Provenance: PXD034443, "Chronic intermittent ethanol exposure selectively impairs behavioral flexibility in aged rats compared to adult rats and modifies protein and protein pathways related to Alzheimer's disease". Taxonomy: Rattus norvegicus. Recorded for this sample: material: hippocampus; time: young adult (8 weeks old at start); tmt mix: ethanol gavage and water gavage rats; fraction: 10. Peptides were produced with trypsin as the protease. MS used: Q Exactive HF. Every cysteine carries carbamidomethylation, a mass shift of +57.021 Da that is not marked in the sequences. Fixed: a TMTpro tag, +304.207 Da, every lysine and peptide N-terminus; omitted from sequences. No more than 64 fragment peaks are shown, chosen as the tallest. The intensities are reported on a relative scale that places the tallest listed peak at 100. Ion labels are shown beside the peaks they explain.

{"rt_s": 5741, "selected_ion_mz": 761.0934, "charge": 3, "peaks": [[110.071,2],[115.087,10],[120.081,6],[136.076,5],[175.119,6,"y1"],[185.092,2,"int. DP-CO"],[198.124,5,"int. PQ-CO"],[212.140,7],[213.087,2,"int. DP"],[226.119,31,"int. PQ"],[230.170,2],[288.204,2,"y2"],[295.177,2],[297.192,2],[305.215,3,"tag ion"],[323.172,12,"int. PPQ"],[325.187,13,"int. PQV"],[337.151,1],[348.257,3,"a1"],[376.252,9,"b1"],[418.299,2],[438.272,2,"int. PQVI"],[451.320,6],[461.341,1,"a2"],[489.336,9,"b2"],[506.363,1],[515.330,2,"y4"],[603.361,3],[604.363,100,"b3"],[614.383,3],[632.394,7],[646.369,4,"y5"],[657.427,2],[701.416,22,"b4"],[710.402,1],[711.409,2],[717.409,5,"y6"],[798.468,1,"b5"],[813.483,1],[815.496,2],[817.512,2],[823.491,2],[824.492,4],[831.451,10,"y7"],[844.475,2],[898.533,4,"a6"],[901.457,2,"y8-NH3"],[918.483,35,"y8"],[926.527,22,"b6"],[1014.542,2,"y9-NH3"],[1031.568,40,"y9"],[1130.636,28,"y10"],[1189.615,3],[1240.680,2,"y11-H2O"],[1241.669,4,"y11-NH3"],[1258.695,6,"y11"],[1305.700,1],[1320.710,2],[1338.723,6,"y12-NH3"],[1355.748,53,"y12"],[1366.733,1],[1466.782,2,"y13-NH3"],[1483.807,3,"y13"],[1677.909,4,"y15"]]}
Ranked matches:
1) ALDPPQPQVISNAMNLLR - very strong, 99%
PTMs: only the fixed ones
Precursor error: -0.0 ppm
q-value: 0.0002
Organism: Rattus norvegicus